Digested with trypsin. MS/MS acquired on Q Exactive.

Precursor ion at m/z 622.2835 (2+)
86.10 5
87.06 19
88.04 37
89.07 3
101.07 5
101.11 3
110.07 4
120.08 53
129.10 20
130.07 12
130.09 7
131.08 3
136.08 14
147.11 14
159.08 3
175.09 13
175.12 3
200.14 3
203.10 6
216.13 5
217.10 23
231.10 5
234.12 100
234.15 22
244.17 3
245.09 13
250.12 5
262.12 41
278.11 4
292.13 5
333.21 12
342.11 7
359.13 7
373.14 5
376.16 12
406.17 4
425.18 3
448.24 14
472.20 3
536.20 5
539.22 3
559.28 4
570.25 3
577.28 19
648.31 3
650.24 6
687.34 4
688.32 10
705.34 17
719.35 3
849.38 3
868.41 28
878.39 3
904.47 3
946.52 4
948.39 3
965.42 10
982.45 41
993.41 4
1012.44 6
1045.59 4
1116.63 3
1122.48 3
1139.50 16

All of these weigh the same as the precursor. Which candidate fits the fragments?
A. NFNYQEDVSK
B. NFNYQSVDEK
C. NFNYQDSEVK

Answer A: NFNYQEDVSK.

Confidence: near certain
Fragment ions: y1 = 147.11 | y2 = 234.15 | y3 = 333.21 | y4 = 448.24 | y5 = 577.28 | y6 = 705.34 | y7 = 868.41 | y8 = 982.45 | b2 = 262.12 | b3 = 376.16 | b4 = 539.22 | y1-H2O = 129.10 | y1-NH3 = 130.09 | y2-H2O = 216.13 | y5-H2O = 559.28 | y6-H2O = 687.34 | y6-NH3 = 688.32 | y8-NH3 = 965.42 | b2-NH3 = 245.09 | b3-NH3 = 359.13 | a1 = 87.06 | a2 = 234.12 | int. NY-CO = 250.12 | int. NY = 278.11 | int. YQ = 292.13 | int. QED = 373.14 | int. NYQ = 406.17 | int. FNY = 425.18 | int. QEDV = 472.20 | int. YQED = 536.20 | imm(D) = 88.04 | imm(Q) = 101.07 | imm(K) = 101.11 | imm(F) = 120.08 | imm(Y) = 136.08